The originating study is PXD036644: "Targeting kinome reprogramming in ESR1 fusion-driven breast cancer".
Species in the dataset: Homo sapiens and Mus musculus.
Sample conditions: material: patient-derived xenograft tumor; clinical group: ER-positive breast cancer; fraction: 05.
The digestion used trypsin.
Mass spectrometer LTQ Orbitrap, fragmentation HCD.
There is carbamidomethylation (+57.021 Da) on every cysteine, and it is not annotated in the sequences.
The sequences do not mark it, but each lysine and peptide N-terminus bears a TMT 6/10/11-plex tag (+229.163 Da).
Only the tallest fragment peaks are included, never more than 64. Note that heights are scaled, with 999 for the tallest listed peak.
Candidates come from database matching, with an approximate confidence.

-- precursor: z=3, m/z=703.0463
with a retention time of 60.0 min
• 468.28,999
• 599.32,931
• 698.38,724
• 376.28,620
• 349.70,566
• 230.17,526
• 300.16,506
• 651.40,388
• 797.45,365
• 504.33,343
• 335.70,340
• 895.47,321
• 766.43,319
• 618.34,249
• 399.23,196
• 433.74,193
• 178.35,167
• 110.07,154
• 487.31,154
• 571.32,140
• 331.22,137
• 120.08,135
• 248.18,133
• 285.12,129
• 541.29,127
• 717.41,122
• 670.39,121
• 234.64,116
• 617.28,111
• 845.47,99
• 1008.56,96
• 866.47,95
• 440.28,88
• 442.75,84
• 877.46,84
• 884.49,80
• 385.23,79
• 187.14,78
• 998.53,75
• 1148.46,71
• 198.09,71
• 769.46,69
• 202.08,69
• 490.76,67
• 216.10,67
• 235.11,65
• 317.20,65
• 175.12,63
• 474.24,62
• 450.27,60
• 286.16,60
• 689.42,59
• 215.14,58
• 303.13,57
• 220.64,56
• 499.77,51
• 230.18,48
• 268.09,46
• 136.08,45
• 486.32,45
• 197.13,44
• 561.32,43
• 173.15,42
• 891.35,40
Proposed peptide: THMVVSNTLEDFQK 0.99
Modified residues: only the fixed ones | Formula: C87[13C]8H153N21[15N]2O28S | Monoisotopic mass: 2106.1185 Da | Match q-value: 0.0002 | Source protein: Bifunctional glutamate/proline--tRNA ligase (Eprs1, Q8CGC7) | Protein's organism: Mus musculus | Stretches of unproven order: none
Peak assignments:
468.28  b_2
599.32  b_3
698.38  b_4
376.28  y_1
349.70  b_4++
230.17  tag ion
300.16  b_3++
651.40  y_3
797.45  b_5
504.33  y_2
895.47  y_5
766.43  y_4
399.23  b_5++
433.74  b_6-H2O++
110.07  Imm-H
487.31  y_2-NH3
571.32  a_3
331.22  b_1
120.08  Imm-F
285.12  internal-SNT-H2O
541.29  b_8-H2O++
670.39  a_4
234.64  b_2++
1008.56  y_6
866.47  b_6-H2O
440.28  a_2
442.75  b_6++
877.46  y_5-H2O
884.49  b_6
187.14  internal-TL-CO
998.53  b_7
198.09  internal-NT-H2O
769.46  a_5
202.08  internal-SN
490.76  b_7-H2O++
216.10  internal-NT
450.27  b_2-H2O
215.14  internal-TL
303.13  internal-SNT
499.77  b_7++
486.32  y_2-H2O
197.13  internal-TL-H2O